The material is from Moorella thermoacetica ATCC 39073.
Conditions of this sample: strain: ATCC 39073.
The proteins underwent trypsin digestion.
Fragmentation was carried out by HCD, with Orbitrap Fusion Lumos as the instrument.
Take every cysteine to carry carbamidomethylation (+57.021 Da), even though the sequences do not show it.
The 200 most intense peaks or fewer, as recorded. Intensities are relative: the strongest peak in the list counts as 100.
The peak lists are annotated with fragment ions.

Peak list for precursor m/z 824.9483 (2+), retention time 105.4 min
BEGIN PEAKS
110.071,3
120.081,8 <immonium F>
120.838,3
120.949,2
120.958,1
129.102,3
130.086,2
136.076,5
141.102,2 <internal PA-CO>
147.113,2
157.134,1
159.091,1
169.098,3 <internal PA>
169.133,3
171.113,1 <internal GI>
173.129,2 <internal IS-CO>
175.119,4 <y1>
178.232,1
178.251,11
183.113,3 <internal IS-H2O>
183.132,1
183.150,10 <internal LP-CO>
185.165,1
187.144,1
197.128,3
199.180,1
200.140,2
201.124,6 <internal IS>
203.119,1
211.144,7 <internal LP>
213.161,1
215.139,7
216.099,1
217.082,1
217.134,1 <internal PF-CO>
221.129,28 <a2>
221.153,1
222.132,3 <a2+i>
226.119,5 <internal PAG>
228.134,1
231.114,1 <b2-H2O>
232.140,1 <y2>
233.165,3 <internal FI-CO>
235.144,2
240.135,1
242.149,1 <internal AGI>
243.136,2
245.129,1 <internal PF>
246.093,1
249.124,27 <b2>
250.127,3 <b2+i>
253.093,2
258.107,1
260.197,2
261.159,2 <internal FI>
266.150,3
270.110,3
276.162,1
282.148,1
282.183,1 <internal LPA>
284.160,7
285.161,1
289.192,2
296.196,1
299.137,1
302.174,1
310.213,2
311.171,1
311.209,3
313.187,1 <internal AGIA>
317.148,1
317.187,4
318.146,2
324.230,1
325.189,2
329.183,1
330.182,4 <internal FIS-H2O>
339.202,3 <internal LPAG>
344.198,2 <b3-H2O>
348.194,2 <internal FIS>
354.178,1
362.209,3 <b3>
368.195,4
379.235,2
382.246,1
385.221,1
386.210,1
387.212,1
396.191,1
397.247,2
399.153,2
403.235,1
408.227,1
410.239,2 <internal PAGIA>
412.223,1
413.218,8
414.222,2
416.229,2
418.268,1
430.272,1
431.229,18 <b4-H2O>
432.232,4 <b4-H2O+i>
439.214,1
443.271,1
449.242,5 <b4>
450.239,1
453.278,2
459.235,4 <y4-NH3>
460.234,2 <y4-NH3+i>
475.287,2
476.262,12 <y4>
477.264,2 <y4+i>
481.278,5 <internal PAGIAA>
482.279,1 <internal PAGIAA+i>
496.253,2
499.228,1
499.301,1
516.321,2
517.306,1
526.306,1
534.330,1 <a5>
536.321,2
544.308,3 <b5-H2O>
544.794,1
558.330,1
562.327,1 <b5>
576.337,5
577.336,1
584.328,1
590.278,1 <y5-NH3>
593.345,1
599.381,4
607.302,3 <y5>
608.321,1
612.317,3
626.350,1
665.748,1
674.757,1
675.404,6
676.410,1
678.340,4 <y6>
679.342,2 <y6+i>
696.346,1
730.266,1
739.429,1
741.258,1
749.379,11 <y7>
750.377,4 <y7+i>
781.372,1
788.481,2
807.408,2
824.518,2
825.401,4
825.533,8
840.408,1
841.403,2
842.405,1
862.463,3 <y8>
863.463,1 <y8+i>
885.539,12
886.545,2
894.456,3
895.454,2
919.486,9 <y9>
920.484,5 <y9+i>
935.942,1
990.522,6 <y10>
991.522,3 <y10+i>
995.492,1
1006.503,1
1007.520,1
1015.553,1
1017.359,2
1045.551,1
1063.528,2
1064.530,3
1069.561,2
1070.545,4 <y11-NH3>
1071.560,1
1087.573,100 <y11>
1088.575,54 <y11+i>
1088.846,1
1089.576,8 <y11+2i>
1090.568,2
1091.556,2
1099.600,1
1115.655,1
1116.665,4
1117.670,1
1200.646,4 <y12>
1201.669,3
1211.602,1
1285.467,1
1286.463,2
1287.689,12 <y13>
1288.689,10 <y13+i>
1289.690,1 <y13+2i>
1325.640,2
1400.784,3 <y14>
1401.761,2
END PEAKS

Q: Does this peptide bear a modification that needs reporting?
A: Modifications to report: none.

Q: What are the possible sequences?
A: {"TFISLPAGIAAMPFGR": "very strong"}

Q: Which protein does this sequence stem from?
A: DedA (Moth_0719, Q2RKK2), residues 133 to 148; number of other genes with the same peptide: 1.

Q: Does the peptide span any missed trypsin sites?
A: No site was missed.